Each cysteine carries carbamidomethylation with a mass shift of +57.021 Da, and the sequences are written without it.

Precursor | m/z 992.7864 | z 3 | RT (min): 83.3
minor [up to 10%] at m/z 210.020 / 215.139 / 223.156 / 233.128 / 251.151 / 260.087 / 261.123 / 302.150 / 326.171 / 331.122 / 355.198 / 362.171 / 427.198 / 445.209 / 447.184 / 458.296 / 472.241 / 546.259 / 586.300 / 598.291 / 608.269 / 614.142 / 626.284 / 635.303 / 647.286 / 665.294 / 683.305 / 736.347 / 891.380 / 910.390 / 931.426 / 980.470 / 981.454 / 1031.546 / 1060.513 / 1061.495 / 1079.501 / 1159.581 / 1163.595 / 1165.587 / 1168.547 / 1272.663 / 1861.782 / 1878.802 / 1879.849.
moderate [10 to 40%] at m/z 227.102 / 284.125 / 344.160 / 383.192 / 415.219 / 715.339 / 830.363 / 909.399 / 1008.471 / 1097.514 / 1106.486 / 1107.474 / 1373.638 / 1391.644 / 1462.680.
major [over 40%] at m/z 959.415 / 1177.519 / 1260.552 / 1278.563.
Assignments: 1260.552 -> b11-H2O, 959.415 -> b8, 1177.519 -> b10, 1278.563 -> b11, 1106.486 -> b9, 1373.638 -> b12-H2O, 1097.514 -> y10, 284.125 -> internal-GPE, 1462.680 -> b13, 1391.644 -> b12, 227.102 -> internal-PE, 415.219 -> y4, 830.363 -> b7, 909.399 -> y26(3+), 715.339 -> b6, 383.192 -> internal-GPEV, 344.160 -> internal-PYT-H2O, 326.171 -> internal-PEV, 472.241 -> y5, 251.151 -> b2, 635.303 -> y6, 362.171 -> internal-PYT, 233.128 -> internal-PY-CO, 1079.501 -> y10-H2O, 626.284 -> internal-PYTTY, 223.156 -> a2, 683.305 -> internal-PYTTYG, 1168.547 -> y11, 261.123 -> internal-PY, 1879.849 -> b18, 447.184 -> internal-YGPE, 586.300 -> b5, 215.139 -> internal-TL, 931.426 -> b18-H2O(2+), 331.122 -> internal-AGDS, 736.347 -> y7, 260.087 -> internal-GDS
Possible peptides:
1. HIATYEDEFATLAGDSSAPYTTYGPEVA (99%)
Modified residues: none; Formula: C133H190N30O48; Calculated mass: 2975.3349 Da; Precursor mass error: +0.8 ppm; Intensity explained: 78%; Bonds covered: 16 of 27; Protein: Elongation factor 1-beta (SMACR_07431, A0A8S8ZQ80); Location: 59-86; Termini: one end was not made by the enzyme

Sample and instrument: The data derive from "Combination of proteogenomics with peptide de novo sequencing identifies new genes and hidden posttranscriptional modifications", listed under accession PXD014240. The sample was obtained from Sordaria macrospora. Conditions of this sample: strain: R19027 (wild type); genotype: wild type; genome: PRJNA391581; material: mycelium; time: 7 days; medium: BMM liquid medium; method: trypsin digestion, pH 8. The proteins had been digested by trypsin.